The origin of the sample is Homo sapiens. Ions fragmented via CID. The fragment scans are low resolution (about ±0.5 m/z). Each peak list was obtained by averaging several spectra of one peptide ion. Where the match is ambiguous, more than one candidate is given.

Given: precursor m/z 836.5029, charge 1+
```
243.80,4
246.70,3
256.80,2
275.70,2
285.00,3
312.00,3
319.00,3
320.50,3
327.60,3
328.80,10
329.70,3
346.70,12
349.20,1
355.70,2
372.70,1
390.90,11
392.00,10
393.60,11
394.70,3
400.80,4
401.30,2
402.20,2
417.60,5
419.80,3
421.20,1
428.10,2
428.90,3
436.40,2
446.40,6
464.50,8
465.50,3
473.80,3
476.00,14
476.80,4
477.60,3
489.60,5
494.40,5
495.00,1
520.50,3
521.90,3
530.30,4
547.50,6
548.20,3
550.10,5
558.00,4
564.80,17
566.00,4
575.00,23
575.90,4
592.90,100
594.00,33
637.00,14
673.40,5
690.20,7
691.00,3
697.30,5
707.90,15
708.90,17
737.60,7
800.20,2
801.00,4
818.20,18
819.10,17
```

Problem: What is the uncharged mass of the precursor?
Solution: With 1.00728 as the proton mass, (m/z − 1.00728) × 1 = 835.496 Da.

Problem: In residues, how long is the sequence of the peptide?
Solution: 7 amino acid residues.

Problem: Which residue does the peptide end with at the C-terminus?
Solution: It is lysine (K).

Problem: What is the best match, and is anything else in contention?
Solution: KAFVFPK
ID confidence: 98%
Other candidates: none found

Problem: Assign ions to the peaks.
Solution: 592.90 = b5; 594.00 = b5 isotope; 575.00 = b5-H2O; 818.20 = parent-H2O; 637.00 = y5; 390.90 = y3; 575.90 = b5-H2O isotope

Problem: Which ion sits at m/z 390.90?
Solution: Ion y3 is the peak at m/z 390.90: the last 3 residues (FPK), charge 1+.

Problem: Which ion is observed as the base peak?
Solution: m/z 592.90: b5, the first 5 residues (KAFVF), charge 1+.

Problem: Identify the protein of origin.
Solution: C-reactive protein (CRP, P02741), residues 25 to 31.